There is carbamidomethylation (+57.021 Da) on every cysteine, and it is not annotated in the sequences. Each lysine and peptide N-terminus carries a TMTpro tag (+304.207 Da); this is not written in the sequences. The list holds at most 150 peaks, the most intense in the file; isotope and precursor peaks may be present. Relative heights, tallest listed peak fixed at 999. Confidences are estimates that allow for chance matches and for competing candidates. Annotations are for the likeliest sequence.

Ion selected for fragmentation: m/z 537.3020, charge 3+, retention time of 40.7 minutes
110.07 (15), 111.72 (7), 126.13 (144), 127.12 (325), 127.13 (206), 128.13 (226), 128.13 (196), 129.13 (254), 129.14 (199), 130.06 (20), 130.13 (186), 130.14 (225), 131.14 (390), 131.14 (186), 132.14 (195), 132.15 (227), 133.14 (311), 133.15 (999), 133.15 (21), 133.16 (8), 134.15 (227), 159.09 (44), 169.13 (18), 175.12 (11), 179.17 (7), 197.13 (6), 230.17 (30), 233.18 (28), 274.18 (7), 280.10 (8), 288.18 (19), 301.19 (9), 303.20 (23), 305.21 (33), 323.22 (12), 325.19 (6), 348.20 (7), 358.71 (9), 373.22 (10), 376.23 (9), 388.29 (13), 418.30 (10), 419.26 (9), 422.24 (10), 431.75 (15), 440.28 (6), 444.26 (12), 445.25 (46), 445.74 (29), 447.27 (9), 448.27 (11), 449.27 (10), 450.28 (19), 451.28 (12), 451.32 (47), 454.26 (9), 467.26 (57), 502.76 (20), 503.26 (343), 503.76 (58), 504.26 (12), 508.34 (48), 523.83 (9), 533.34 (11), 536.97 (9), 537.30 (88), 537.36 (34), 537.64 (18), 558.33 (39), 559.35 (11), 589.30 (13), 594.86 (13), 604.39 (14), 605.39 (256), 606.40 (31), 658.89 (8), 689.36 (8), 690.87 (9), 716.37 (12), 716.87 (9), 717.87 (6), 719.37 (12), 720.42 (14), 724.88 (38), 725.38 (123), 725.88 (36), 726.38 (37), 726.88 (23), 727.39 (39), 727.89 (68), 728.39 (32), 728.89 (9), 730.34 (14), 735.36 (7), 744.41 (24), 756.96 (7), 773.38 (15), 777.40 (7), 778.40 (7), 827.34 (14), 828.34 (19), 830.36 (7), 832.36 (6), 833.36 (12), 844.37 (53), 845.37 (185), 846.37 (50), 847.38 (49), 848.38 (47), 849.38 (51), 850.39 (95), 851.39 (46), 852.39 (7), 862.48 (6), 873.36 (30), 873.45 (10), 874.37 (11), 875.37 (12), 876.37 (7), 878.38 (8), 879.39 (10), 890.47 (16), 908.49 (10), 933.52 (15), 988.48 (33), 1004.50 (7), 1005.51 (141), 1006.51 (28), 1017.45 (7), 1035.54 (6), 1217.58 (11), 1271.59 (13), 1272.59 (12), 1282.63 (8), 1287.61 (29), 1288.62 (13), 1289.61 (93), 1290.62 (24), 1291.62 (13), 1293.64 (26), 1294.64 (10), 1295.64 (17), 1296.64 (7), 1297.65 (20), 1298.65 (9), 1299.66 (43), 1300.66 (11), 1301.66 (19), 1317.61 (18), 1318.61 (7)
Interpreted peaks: 126.13 (tag reporter) | 127.12 (tag reporter) | 127.13 (tag reporter) | 128.13 (tag reporter) | 128.13 (tag reporter) | 129.13 (tag reporter) | 129.14 (tag reporter) | 130.13 (tag reporter) | 130.14 (tag reporter) | 131.14 (tag reporter) | 131.14 (tag reporter) | 132.14 (tag reporter) | 132.15 (tag reporter) | 133.14 (tag reporter) | 133.15 (tag reporter) | 133.15 (tag reporter) | 134.15 (tag reporter) | 159.09 (Imm-W) | 288.18 (b2++) | 303.20 (y3++) | 305.21 (cleaved tag) | 419.26 (b1) | 445.74 (b4++) | 451.32 (y1) | 503.26 (b5++) | 503.76 (b5++ isotope) | 504.26 (b5++ 2nd isotope) | 508.34 (y2) | 537.30 (p+++) | 537.64 (p+++ isotope) | 558.33 (b2-NH3) | 605.39 (y3) | 606.40 (y3 isotope) | 720.42 (y4) | 744.41 (b3-NH3) | 862.48 (a4) | 873.45 (b4-NH3) | 890.47 (b4) | 988.48 (b5-NH3) | 1005.51 (b5) | 1006.51 (b5 isotope) | 1035.54 (y6)
First choice: NRWEDPGK
Est. probability: 99%
Elemental formula: C59[13C]14H114N16[15N]4O20
Theoretical neutral mass: 1608.8869 Da
Intensity explained: 72%
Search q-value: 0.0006
From protein: Complement C3 (C3, P01024)
Protein positions: 1218-1225
Precursor neutral mass: 1608.884 Da
Order taken from the database: W3-E4

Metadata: This one is from Homo sapiens. Proteins were proteolysed with trypsin. These are HCD spectra acquired on Orbitrap Exploris 480.